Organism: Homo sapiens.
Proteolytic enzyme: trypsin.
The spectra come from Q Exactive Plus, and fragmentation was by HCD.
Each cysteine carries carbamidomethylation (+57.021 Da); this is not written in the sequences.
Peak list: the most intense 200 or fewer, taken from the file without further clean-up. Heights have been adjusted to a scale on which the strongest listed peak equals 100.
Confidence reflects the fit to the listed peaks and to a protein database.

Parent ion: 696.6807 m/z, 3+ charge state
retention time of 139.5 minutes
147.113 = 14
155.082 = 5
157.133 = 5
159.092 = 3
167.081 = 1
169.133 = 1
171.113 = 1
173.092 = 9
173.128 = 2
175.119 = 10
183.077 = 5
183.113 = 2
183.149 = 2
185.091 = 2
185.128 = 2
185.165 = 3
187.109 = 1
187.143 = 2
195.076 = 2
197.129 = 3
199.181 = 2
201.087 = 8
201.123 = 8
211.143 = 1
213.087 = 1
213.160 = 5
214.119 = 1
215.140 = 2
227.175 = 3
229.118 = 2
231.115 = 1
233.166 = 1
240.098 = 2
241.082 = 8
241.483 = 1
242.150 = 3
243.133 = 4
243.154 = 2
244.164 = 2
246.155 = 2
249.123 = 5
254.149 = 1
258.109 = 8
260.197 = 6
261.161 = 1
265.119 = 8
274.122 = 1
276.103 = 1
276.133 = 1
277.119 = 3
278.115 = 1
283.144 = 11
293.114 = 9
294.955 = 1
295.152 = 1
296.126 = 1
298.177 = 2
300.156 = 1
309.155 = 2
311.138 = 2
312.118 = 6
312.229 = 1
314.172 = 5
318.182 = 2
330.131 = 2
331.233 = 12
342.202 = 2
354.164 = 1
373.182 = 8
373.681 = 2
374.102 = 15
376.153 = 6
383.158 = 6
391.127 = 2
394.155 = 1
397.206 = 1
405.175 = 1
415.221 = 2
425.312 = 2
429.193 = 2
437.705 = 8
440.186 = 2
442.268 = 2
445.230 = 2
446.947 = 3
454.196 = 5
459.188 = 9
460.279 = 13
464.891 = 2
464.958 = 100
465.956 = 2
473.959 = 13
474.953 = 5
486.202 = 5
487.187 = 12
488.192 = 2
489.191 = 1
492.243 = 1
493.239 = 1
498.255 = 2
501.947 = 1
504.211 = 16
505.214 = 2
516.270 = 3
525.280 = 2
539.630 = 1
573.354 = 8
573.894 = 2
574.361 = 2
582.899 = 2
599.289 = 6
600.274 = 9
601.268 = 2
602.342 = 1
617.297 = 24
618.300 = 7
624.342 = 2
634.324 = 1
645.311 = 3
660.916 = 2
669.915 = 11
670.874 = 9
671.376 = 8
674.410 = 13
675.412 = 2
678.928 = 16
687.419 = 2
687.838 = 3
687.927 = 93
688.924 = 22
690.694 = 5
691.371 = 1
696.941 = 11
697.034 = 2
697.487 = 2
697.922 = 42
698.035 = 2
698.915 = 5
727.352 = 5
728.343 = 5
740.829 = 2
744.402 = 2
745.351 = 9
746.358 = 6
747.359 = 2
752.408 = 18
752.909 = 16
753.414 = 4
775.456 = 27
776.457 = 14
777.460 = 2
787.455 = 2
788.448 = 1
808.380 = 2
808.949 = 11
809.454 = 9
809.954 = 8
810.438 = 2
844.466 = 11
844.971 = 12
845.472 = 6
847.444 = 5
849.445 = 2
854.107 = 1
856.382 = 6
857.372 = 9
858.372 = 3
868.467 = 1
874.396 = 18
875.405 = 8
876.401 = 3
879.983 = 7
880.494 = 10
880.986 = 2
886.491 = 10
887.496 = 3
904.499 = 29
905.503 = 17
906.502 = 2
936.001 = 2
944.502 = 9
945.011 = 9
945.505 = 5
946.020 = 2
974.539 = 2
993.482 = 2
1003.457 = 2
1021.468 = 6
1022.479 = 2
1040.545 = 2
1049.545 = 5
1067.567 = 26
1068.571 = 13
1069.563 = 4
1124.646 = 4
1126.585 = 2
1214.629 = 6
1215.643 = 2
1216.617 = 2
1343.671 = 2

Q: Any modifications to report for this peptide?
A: Yes. The peptide carries the following: oxidation on M2.

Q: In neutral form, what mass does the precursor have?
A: Evaluating 3 × (m/z − 1.00728) gives 2087.020 Da.

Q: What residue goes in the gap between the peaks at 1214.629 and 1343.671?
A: Delta = 129.042; match: glutamate (E) (residue mass 129.043).

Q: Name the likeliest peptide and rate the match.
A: QM[Oxidation]DLLQEFYETTLEALK
ID confidence: firm, 99%
Next best: none in contention

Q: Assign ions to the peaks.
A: 904.499 y(8), 775.456 y(7), 1067.567 y(9), 617.297 b(5), 874.396 b(7), 905.503 y(8) iso1, 504.211 b(4), 374.102 b(3)-NH3, 147.113 y(1), 776.457 y(7) iso1, 460.279 y(4), 1068.571 y(9) iso1, 674.410 y(6), 487.187 b(4)-NH3, 331.233 y(3), 886.491 y(8)-H2O, 857.372 b(7)-NH3, 600.274 b(5)-NH3, 745.351 b(6), 573.354 y(5), 875.405 b(7) iso1, 618.300 b(5) iso1, 746.358 b(6) iso1, 856.382 b(7)-H2O, 1021.468 b(8), 260.197 y(2), 599.289 b(5)-H2O, 1214.629 y(10), 376.153 int M[Oxidation]DL, 1049.545 y(9)-H2O, 486.202 b(4)-H2O, 314.172 int LEA, 876.401 b(7) iso2, 887.496 y(8)-H2O iso1, 858.372 b(7)-NH3 iso1, 445.230 int ETTL, 415.221 int TLEA, 391.127 b(3), 1022.479 b(8) iso1, 1343.671 y(11), 525.280 y(9)-H2O 2+, 675.412 y(6) iso1, 1003.457 b(8)-H2O, 777.460 y(7) iso2, 488.192 b(4)-NH3 iso1, 505.214 b(4) iso1, 442.268 y(4)-H2O, 849.445 y(14) 2+, 747.359 b(6) iso2, 342.202 int DLL, 574.361 y(5) iso1, 906.502 y(8) iso2, 405.175 int QEF, 276.103 b(2)

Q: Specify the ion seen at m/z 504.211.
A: That peak, m/z 504.211, is b(4): the first 4 residues (QMDL), charge 1+.

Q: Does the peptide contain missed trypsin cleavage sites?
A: No missed cleavages.

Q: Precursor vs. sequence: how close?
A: The computed m/z is 696.6784; the error is therefore +3.3 ppm.